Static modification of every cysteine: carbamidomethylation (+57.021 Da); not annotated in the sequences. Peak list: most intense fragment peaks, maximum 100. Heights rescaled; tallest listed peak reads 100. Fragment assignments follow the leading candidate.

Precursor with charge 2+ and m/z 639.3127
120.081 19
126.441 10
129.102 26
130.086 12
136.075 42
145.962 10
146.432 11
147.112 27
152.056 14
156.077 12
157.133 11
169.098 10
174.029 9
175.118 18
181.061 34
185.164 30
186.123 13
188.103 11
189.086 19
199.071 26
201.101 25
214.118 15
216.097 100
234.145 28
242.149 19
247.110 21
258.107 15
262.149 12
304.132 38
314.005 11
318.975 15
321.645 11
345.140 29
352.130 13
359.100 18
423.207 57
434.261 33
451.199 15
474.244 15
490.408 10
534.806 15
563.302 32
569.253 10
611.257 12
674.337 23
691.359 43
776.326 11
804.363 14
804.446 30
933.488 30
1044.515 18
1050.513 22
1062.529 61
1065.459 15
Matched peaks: 147.112 y1 +K; 234.145 y2 +S; 434.261 y4 +SL; 563.302 y5 +E; 691.359 y6 +Q; 804.446 y7 +I; 933.488 y8 +E; 1062.529 y9 +E; 216.097 b2 +SQ; 345.140 b3 +E; 129.102 y1-H2O; 130.086 y1-NH3; 674.337 y6-NH3; 1044.515 y9-H2O; 199.071 b2-NH3; 569.253 b5-H2O; 188.103 a2; 242.149 int(IQ); 258.107 int(QE)
Rank 1: SQEEIQESLSK
Assignment confidence: almost certain
Molecular formula: C52H88N14O23; Error: -3.0 ppm; Matched intensity: 48%; Organism: Homo sapiens

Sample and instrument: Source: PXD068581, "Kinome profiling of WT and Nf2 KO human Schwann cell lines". The sample under study is from Homo sapiens. The sample: strain: hTERT ipn02.3 2lambda Schwann cell line; material: cultured Schwann cells; genotype: NF2 knockout; clone: NF2 knockout clone 3; medium: DMEM with 10% fetal bovine serum; extract: multiplexed kinase inhibitor bead (MIB) enrichment. Digestion of the proteins employed trypsin. MS/MS on Q Exactive HF, fragmentation by HCD.